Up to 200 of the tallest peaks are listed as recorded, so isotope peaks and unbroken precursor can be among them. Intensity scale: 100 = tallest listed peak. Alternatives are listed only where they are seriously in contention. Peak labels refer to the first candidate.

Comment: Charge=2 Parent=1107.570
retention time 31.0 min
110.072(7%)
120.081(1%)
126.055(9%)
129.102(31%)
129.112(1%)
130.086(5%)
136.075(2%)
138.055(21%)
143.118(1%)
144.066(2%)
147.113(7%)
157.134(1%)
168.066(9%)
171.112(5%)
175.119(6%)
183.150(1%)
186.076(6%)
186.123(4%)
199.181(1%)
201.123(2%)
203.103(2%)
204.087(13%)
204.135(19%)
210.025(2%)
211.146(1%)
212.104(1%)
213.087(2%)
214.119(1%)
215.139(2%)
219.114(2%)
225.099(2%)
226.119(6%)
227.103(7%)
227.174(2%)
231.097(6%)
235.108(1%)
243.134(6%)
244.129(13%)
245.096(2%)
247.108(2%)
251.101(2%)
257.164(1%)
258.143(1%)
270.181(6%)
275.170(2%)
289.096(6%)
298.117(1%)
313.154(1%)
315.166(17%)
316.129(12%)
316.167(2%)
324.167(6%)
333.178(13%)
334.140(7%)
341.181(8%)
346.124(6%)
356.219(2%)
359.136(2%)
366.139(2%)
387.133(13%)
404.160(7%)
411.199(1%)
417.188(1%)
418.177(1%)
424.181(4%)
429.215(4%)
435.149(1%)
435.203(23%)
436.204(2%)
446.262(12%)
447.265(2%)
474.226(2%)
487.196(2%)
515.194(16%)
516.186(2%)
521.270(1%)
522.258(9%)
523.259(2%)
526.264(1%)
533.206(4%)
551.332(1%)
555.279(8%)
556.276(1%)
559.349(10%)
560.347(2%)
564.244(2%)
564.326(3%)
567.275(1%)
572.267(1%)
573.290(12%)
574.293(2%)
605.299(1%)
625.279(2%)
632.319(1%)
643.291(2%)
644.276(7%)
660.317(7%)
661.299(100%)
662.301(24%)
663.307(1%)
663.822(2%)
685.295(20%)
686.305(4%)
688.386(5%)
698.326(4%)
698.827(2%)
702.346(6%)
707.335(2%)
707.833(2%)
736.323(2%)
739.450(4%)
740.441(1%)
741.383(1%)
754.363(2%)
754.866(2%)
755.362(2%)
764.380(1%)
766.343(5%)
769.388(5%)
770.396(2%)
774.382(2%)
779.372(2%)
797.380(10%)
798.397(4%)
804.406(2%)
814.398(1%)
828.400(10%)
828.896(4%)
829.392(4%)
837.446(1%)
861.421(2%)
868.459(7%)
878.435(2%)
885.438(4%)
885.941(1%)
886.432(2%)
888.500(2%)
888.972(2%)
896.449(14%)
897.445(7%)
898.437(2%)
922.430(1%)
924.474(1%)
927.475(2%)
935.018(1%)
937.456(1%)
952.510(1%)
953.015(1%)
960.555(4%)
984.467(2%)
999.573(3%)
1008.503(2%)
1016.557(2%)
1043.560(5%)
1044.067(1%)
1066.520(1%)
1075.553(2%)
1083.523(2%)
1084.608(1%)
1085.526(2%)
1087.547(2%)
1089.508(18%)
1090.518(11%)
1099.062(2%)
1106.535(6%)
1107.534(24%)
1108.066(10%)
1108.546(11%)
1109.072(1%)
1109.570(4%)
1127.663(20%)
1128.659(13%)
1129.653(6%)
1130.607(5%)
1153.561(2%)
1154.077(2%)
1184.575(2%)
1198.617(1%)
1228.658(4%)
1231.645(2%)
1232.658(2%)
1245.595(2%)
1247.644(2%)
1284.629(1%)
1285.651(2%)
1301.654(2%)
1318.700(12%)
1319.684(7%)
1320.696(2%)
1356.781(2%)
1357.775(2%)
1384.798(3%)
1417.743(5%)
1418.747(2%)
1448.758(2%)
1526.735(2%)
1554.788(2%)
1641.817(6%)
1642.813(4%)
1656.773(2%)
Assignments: 110.072 H immonium; 129.102 y1-H2O+; 130.086 y1-NH3+; 147.113 y1+; 186.123 y2-H2O+; 203.103 a2+; 204.135 y2+; 213.087 b2-H2O+; 231.097 b2+; 315.166 y3-H2O+; 316.167 y3-H2O+ isotope; 324.167 int. VSH; 333.178 y3+; 346.124 b3+; 356.219 int. LEL; 411.199 int. SHVS; 446.262 y4+; 447.265 y4+ isotope; 474.226 b4+; 555.279 b5-H2O+; 559.349 y5+; 573.290 b5+; 574.293 b5+ isotope; 643.291 b6-NH3+; 660.317 b6+; 663.822 b14++; 688.386 y6+; 698.326 b15-H2O++; 698.827 b15-H2O++ isotope; 707.335 b15++; 707.833 b15++ isotope; 754.866 b16-H2O++; 755.362 b16-H2O++ isotope; 769.388 y16-NH3++; 779.372 b7-H2O+; 797.380 b7+; 828.400 b17++; 828.896 b17++ isotope; 829.392 b17++ 2nd isotope; 868.459 a8+; 878.435 b8-H2O+; 888.500 y8+; 896.449 b8+; 897.445 b8+ isotope; 935.018 y19++; 1016.557 y10+; 1066.520 b10-H2O+; 1099.062 p-NH3++; 1130.607 y12+; 1231.645 y13+; 1232.658 y13+ isotope; 1301.654 y14-NH3+; 1318.700 y14+; 1417.743 y15+; 1418.747 y15+ isotope; 1526.735 b16+; 1554.788 y16+; 1641.817 y17+; 1642.813 y17+ isotope
Top hit: TEDKVSHVSTGGGASLELLEGK
Estimated probability: 99%
Theoretical neutral mass: 2213.1176 Da
Matched intensity: 32%
Neutral mass: 2213.125 Da
Order not shown by the fragments: T1-E2, G13-A14

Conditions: Taxonomy: Homo sapiens. Sample conditions: material: ejaculated spermatozoa. Fragmentation: HCD.